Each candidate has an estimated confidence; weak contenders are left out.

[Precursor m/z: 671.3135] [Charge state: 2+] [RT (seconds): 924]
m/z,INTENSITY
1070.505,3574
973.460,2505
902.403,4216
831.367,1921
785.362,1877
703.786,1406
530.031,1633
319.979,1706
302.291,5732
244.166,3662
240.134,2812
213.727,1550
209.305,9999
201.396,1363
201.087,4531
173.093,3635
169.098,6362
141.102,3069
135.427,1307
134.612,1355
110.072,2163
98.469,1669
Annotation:
* 244.166 = y2 +PK
* 831.367 = y7
* 902.403 = y8 +A
* 973.460 = y9 +A
* 1070.505 = y10 +P
* 201.087 = b2 +EA
* 173.093 = a2
* 240.134 = internal AAP
Best match: EAAPAAAEEEEPK
Probability: 99%
PTMs: none | Calculated monoisotopic mass: 1340.6096 Da | Error: +2.1 ppm | Backbone bonds with an ion: 6 of 12 | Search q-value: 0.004

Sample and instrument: Species listed for the study: Hordeum vulgare and Rhizopus arrhizus. The sample: treatment: solid-state fermentation with Rhizopus oryzae; material: brewer's spent grain. Peptides were produced with trypsin as the protease. Fragmentation: HCD; instrument: Q Exactive HF.